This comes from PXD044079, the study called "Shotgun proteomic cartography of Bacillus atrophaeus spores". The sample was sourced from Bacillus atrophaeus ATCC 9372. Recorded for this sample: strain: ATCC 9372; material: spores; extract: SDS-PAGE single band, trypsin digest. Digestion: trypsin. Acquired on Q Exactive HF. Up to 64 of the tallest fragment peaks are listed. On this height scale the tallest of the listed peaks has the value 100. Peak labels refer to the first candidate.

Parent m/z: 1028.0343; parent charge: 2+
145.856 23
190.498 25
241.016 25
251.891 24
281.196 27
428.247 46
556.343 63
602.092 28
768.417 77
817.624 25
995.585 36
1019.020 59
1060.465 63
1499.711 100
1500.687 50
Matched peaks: 1060.465 is y10, 1499.711 is y14, 428.247 is b4, 556.343 is b5 +K, 768.417 is b7 +PD, 995.585 is b9 +VK, 281.196 is b3-H2O, 1019.020 is p-H2O(2+)
Proposed peptide: GKLEKPDVKPEDVETGEGK (confidence 0.60); alternatively none of these (confidence 0.40)
Precursor neutral mass: 2054.054 Da